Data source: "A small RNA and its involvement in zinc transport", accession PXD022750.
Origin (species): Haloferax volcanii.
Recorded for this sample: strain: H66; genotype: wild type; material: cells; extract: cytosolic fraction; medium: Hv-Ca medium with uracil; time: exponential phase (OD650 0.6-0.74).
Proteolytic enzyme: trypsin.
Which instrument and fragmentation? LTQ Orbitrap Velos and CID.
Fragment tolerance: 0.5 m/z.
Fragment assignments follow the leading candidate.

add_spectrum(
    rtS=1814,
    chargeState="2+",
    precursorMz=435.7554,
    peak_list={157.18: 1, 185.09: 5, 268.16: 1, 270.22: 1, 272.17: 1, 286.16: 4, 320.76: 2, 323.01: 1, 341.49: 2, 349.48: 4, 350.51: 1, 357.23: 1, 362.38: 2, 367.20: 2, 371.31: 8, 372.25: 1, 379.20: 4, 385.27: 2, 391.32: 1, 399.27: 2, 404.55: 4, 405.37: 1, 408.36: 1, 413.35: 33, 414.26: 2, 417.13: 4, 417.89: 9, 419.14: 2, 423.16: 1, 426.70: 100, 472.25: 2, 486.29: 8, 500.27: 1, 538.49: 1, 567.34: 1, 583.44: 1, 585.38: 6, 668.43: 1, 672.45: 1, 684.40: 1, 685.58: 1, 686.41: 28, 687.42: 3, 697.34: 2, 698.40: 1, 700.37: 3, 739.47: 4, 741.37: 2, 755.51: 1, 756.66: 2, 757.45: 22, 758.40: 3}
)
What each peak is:
* 385.27 = y3 +PLR
* 700.37 = y6 +LSD
* 371.31 = b4
* 486.29 = b5 +D
* 367.20 = y3-H2O
* 426.70 = parent-H2O^2
* 372.25 = b4 iso1
Ranked matches:
  AVLSDPLR	55%
  something else	45%
Measured neutral mass: 869.496 Da